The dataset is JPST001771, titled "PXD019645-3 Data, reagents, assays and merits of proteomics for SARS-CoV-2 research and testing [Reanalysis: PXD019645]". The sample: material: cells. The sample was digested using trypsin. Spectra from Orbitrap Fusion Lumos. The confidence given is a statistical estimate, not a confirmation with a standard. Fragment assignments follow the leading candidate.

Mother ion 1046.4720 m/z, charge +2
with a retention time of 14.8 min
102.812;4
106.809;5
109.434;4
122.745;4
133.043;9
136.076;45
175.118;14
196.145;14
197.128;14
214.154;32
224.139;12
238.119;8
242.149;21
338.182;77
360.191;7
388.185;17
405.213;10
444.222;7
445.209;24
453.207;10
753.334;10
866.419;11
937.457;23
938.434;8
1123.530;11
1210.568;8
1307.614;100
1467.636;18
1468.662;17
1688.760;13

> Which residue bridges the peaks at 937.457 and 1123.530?
Here the gap is 186.073, a match for tryptophan (W) with its residue mass of 186.079.

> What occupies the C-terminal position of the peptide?
The residue is arginine (R).

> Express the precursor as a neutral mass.
First m/z − 1.00728, then × 2: 2090.929 Da.

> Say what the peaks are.
1307.614  y10
338.182  y2
136.076  Imm-Y
214.154  a2
445.209  b4-NH3
937.457  y7
242.149  b2
1467.636  y11
388.185  b3-NH3
175.118  y1
224.139  b2-H2O
866.419  y6
1123.530  y8
453.207  y3
753.334  y5
405.213  b3
133.043  Imm-C(cam)
1210.568  y9
444.222  b4-H2O

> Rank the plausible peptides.
QLYGYC[+57.0215]PSWALNWDYR [confident]

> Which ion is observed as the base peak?
The peak at m/z 1307.614 is assigned to y10, which represents the last 10 residues (PSWALNWDYR), charge 1+.

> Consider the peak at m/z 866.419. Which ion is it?
m/z 866.419 is labelled y6, which refers to the last 6 residues (LNWDYR), charge 1+.

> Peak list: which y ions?
y1, y2, y3, y5, y6, y7, y8, y9, y10 and y11.

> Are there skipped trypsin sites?
None were missed.